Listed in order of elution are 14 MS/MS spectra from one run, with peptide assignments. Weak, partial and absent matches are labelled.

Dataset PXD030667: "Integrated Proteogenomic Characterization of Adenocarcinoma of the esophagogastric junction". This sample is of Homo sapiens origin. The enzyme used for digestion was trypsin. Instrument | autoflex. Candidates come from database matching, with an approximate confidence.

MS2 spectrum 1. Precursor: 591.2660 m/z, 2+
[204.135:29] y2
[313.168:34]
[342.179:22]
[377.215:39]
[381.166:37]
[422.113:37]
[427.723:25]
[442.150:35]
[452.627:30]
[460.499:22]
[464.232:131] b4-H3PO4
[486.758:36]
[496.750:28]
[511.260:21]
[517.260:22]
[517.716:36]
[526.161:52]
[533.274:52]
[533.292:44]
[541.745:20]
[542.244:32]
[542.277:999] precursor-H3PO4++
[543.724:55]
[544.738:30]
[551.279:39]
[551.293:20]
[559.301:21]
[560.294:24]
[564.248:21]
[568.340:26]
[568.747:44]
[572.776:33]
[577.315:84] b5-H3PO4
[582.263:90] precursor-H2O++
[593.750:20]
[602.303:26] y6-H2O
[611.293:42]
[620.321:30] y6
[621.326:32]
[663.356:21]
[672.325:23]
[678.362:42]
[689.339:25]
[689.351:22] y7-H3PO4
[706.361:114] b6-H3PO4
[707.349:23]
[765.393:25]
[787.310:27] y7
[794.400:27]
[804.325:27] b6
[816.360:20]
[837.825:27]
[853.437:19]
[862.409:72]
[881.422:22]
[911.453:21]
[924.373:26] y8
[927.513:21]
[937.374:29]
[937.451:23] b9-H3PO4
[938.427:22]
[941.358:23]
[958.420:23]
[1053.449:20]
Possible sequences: {"RTHS[Phospho]IESSGK": "90%", "RT[Phospho]HSIESSGK": "5%"}
Precursor error: -5.3 ppm | Intensity explained: 51% | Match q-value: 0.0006 | Source protein: Dual specificity mitogen-activated protein kinase kinase 4 (MAP2K4, P45985)

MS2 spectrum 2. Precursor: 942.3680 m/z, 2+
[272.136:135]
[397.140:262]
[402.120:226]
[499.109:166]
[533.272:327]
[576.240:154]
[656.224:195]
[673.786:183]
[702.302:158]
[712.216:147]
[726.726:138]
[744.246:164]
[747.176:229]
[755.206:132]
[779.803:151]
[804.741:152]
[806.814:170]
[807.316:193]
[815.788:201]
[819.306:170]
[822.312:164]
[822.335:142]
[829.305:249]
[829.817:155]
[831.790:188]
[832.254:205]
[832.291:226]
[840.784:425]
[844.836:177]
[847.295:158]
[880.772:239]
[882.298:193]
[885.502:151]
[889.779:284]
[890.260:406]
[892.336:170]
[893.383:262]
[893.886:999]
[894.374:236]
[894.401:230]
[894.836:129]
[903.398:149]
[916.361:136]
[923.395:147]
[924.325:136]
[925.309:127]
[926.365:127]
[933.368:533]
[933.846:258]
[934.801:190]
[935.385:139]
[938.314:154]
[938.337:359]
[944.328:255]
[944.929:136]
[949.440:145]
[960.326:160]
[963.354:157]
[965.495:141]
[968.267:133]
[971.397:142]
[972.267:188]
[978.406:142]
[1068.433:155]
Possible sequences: no peptide assigned

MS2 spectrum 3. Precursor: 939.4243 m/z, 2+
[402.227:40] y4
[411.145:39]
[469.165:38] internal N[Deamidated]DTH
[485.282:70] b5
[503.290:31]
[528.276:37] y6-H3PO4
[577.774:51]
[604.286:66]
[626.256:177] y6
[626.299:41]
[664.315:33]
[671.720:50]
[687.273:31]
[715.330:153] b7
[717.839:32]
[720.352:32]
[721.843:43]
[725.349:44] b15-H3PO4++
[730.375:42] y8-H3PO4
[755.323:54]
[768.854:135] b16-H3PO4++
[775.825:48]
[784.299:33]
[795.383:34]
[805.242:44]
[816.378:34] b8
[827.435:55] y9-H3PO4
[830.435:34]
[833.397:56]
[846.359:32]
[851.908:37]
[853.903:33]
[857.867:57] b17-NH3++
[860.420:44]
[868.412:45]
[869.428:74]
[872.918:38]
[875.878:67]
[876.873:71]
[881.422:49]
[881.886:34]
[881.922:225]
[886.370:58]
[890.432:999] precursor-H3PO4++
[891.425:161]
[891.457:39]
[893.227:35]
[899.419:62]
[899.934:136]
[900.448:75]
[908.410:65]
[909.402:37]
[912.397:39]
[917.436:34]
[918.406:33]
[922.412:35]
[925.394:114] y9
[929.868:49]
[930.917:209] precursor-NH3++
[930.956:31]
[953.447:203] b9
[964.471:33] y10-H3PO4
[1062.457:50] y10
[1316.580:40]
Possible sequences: {"TAVGRN[Deamidated]DTHPTTGS[Phospho]ASPK": "70%"}

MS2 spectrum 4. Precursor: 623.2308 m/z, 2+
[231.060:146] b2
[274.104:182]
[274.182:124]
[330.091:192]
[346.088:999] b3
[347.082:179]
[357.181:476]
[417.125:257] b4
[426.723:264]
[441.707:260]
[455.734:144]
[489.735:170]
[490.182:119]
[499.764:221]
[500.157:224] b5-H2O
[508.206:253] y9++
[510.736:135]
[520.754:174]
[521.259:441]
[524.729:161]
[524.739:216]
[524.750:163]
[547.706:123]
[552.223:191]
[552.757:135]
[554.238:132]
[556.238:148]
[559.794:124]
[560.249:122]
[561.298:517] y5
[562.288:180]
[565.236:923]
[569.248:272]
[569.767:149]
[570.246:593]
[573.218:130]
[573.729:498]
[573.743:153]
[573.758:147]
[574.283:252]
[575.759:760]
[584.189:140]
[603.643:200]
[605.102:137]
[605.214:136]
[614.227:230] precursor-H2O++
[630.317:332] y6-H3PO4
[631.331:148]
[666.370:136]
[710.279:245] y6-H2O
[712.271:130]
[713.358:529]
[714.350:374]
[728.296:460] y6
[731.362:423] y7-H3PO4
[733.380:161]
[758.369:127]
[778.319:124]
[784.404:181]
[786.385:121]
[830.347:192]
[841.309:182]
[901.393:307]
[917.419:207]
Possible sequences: {"DDDATS[Phospho]GTEVR": "98%"}
Precursor error: -7.0 ppm | Intensity explained: 25% | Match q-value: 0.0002 | Source protein: Protein kinase C and casein kinase substrate in neurons protein 2 (PACSIN2, Q9UNF0)

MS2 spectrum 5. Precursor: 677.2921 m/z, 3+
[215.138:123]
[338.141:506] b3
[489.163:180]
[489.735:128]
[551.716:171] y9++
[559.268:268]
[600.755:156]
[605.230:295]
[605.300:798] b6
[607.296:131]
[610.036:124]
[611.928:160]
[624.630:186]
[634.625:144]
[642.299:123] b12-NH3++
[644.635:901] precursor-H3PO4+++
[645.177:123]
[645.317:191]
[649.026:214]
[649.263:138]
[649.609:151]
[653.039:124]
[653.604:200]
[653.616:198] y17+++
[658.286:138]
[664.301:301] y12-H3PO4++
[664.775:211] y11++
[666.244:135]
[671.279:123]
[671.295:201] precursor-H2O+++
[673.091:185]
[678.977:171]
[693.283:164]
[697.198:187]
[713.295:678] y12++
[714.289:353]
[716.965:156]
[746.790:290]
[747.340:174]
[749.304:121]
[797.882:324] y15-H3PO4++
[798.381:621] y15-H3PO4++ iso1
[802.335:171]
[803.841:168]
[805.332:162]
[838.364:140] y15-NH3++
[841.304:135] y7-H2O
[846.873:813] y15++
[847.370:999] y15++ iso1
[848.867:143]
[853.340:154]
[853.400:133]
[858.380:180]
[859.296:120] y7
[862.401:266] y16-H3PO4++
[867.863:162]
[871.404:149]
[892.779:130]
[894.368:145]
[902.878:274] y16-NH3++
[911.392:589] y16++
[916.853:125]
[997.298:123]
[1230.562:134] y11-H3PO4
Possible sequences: {"AHEPVAPPEDKES[Phospho]ESEAK": "40%", "AHEPVAPPEDKESES[Phospho]EAK": "40%"}

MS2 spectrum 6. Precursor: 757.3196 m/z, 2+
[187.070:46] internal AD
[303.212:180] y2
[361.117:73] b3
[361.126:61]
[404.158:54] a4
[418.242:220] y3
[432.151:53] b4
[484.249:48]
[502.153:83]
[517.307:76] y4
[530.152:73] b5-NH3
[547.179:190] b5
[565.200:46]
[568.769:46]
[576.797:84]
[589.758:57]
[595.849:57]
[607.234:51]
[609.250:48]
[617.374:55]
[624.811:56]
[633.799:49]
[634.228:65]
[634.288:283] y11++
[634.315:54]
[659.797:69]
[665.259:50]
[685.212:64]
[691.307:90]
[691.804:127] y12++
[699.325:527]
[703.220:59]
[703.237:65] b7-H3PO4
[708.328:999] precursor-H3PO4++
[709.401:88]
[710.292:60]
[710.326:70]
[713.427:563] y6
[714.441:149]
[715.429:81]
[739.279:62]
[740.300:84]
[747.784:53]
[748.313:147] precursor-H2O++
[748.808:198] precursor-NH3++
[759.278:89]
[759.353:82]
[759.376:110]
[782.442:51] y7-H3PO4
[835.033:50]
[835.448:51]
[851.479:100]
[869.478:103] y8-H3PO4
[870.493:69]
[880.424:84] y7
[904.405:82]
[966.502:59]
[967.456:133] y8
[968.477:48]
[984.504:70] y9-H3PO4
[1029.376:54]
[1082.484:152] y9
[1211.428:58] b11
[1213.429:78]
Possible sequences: {"MDNADSS[Phospho]PVVDKR": "99%"}
Precursor error: -2.2 ppm | Intensity explained: 55% | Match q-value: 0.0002 | Source protein: Kinectin (KTN1, Q86UP2)

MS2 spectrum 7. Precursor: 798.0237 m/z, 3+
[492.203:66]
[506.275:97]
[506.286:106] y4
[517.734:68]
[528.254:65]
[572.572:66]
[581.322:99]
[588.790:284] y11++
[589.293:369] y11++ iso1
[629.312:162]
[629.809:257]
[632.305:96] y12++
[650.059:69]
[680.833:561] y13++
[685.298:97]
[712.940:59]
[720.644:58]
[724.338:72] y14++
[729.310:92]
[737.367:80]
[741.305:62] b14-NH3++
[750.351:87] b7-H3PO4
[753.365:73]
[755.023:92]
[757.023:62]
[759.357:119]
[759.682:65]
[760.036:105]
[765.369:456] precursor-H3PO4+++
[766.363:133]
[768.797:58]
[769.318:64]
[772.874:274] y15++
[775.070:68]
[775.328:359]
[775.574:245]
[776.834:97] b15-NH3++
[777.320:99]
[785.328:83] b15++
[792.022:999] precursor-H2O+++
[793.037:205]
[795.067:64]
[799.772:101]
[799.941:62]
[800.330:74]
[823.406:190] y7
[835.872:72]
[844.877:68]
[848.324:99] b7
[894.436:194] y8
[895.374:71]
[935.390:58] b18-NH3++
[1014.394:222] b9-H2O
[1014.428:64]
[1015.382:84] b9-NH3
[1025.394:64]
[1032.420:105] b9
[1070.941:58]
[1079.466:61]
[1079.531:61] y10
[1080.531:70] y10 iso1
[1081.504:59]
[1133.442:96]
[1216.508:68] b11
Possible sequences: {"EPRPNSS[Phospho]PSPSPGQASETPHPR": "60%", "EPRPNS[Phospho]SPSPSPGQASETPHPR": "25%"}
Source protein: Sulfotransferase 2B1 (SULT2B1, O00204)

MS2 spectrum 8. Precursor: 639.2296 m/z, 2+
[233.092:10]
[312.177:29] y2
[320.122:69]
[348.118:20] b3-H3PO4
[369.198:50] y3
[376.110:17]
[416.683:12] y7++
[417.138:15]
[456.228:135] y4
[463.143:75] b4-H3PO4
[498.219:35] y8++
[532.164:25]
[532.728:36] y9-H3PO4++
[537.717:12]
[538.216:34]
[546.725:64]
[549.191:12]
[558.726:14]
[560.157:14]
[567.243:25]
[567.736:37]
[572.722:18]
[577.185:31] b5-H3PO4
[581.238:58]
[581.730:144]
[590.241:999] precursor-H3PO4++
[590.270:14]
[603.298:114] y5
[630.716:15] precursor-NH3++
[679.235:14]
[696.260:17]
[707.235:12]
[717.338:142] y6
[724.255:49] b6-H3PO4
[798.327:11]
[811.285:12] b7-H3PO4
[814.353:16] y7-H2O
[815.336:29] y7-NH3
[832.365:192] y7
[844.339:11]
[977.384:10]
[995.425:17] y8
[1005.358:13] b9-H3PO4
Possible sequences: {"DS[Phospho]YDNFSGHR": "99%"}
Precursor error: -5.0 ppm | Intensity explained: 75% | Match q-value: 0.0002 | Source protein: Tensin-1 (TNS1, Q9HBL0)

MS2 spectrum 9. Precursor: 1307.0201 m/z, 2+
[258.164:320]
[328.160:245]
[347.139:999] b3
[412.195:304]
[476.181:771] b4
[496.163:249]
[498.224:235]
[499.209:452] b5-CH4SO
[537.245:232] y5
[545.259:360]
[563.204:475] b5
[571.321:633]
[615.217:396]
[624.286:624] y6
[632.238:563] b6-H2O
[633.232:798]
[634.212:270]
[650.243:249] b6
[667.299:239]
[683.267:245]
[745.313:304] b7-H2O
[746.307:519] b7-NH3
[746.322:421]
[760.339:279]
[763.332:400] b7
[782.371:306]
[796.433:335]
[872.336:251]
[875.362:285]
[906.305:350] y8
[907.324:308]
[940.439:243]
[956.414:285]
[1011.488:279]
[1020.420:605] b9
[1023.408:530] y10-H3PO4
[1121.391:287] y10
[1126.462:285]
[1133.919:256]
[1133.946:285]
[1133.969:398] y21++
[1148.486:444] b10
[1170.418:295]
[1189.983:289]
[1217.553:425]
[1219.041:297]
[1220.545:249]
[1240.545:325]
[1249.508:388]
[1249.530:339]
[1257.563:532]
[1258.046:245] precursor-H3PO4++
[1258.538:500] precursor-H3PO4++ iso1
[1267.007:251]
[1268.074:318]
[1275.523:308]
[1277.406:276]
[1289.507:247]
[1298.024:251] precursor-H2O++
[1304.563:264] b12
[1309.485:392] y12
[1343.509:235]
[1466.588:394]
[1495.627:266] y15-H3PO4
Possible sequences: {"M[Oxidation]AQESSIQEQGVTSNTS[Phospho]DSESSSK": "65%", "M[Oxidation]AQESSIQEQGVTSNTSDS[Phospho]ESSSK": "15%", "M[Oxidation]AQESSIQEQGVTSNT[Phospho]SDSESSSK": "5%"}

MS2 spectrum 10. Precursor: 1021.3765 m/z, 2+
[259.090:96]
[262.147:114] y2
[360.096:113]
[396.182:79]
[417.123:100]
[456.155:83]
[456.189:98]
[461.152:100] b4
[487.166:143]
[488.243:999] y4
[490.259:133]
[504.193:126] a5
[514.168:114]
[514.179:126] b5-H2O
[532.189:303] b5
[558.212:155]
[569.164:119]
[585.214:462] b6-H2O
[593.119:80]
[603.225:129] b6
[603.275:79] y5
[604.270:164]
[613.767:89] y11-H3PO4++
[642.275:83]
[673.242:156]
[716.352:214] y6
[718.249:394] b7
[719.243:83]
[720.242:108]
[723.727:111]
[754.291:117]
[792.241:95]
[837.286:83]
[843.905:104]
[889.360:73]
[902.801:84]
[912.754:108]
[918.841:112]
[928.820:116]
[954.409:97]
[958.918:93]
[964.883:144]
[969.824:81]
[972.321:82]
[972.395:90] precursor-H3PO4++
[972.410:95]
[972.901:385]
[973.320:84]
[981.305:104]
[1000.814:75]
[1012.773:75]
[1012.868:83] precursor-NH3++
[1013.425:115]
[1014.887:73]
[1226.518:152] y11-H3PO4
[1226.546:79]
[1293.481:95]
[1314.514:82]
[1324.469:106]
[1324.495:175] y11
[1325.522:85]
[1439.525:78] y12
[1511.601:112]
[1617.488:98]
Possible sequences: {"TEDDAADPNDS[Phospho]DIDPESR": "90%"}
Precursor error: -2.4 ppm | Intensity explained: 42% | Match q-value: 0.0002 | Source protein: Phospholipid-transporting ATPase ABCA1 (ABCA1, O95477)

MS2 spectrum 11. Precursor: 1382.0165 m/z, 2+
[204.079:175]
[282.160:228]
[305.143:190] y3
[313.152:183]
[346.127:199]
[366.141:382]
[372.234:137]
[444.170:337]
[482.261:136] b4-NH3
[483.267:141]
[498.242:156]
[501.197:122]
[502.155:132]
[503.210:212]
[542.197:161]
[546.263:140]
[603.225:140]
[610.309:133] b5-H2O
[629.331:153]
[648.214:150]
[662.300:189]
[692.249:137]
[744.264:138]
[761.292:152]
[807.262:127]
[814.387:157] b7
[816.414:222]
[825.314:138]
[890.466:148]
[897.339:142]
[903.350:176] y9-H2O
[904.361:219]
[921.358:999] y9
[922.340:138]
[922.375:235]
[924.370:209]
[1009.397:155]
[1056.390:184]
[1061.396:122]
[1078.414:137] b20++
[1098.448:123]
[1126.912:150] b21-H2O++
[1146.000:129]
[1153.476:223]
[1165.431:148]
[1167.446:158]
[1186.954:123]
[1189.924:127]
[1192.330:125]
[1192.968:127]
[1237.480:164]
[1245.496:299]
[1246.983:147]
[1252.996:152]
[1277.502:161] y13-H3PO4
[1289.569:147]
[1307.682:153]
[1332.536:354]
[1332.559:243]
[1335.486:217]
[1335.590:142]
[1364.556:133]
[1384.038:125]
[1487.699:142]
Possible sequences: {"EKLQEEGGGSDEEETGS[Phospho]PSEDGMQSA": "35%", "EKLQEEGGGS[Phospho]DEEETGSPSEDGMQSA": "10%", "EKLQEEGGGSDEEET[Phospho]GSPSEDGMQSA": "10%"}

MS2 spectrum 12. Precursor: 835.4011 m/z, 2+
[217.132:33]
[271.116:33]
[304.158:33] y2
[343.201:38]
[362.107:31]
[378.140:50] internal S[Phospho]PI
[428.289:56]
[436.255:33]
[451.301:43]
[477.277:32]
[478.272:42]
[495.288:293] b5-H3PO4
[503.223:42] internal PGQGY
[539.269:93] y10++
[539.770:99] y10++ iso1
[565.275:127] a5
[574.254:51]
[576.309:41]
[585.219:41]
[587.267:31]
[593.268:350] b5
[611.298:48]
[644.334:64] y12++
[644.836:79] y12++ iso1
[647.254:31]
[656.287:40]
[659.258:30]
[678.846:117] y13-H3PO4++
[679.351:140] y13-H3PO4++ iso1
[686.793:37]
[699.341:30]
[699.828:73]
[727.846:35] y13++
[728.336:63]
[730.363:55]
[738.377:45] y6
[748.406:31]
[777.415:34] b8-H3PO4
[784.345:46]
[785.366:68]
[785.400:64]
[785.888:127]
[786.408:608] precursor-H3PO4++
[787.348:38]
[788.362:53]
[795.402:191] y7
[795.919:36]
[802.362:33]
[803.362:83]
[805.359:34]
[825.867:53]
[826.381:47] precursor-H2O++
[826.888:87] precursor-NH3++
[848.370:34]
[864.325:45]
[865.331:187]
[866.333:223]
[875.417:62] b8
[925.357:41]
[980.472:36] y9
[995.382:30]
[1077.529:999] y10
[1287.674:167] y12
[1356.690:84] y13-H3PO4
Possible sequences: {"SKS[Phospho]PIPGQGYLGTER": "65%"}

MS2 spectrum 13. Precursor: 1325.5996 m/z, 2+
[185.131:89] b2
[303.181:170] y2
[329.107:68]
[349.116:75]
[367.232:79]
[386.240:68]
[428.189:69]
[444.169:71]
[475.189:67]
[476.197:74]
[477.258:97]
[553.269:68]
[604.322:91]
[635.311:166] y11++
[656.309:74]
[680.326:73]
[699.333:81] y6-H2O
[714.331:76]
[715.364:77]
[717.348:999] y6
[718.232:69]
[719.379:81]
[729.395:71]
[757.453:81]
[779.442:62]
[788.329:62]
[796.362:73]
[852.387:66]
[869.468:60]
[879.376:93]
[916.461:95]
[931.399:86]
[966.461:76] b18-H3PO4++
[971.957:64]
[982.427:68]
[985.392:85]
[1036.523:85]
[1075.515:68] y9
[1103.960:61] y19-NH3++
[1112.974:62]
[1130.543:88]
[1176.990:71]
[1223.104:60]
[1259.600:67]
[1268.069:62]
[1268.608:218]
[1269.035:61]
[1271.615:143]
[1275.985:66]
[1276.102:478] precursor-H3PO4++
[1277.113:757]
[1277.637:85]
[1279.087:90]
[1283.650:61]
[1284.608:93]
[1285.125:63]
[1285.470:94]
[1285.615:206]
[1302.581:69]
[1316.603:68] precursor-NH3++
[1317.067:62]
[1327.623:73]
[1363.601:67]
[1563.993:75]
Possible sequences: {"ALIQTC[Carbamidomethyl]LNSPDS[Phospho]PPRSDPTTDQR as its M+1 isotope": "45%", "ALIQTC[Carbamidomethyl]LNS[Phospho]PDSPPRSDPTTDQR as its M+1 isotope": "15%"}

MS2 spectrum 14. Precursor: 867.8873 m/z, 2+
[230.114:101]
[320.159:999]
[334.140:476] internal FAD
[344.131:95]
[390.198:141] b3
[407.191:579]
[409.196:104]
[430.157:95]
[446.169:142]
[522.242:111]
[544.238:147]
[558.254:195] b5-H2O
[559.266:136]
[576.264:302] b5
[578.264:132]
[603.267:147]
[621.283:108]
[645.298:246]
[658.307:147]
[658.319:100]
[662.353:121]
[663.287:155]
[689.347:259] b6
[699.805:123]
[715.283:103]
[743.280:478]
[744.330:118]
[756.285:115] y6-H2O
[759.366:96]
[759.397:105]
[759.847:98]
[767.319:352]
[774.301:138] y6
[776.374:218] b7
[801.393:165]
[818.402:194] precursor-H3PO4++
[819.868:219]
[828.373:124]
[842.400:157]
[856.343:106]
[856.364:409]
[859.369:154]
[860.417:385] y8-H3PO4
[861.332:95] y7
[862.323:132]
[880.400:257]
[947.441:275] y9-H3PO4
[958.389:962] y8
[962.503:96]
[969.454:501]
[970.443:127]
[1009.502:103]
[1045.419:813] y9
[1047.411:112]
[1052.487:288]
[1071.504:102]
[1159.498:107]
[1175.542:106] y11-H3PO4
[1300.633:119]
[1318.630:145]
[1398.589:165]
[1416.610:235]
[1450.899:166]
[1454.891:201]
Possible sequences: {"IEFADLSPSPSS[Phospho]FEK as its M+1 isotope": "75%", "IEFADLSPSPS[Phospho]SFEK as its M+1 isotope": "20%"}
Source protein: FYVE, RhoGEF and PH domain-containing protein 6 (FGD6, Q6ZV73)